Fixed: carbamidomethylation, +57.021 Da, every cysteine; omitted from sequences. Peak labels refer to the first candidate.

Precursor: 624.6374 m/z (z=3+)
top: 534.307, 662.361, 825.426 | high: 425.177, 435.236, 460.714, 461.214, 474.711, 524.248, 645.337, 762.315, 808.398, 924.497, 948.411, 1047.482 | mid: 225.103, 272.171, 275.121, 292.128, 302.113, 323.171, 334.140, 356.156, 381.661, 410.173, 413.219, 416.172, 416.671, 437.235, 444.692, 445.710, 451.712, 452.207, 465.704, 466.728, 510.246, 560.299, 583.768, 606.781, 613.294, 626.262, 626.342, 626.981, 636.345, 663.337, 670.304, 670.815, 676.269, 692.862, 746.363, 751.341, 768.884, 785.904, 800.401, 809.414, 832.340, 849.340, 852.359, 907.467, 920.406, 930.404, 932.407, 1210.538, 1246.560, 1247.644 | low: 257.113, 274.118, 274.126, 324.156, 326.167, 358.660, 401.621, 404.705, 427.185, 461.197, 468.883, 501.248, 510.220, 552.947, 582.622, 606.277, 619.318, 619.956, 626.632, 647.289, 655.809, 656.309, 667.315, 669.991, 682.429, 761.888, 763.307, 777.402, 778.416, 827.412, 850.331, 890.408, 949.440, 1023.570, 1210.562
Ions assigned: [(272.171, "y2+"), (274.118, "a2+"), (292.128, "int YQ"), (302.113, "b2+"), (323.171, "y5-NH3++"), (381.661, "b5++"), (404.705, "y6-NH3++"), (413.219, "y6++"), (416.172, "b6-H2O++"), (425.177, "b6++"), (435.236, "y3+"), (465.704, "b7-H2O++"), (474.711, "b7++"), (524.248, "b8++"), (534.307, "y4+"), (645.337, "y5-NH3+"), (647.289, "int WWHH"), (662.361, "y5+"), (692.862, "y11++"), (762.315, "b5+"), (785.904, "y12++"), (808.398, "y6-NH3+"), (825.426, "y6+"), (849.340, "b6+"), (907.467, "y7-NH3+"), (924.497, "y7+"), (930.404, "b7-H2O+"), (948.411, "b7+"), (1023.570, "y8+"), (1047.482, "b8+"), (1210.538, "b9+"), (1247.644, "y10+")]
Best hit: DWWHHSVVYQVYPR
Confidence: firm
Calculated monoisotopic mass: 1870.8903 Da; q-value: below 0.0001; Order not fixed by the main ion series: D1-W2, P13-R14

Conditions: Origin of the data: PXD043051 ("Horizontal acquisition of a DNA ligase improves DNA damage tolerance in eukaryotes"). The material is from Adineta vaga. The protease used was trypsin. The experiment used timsTOF Pro as its mass spectrometer.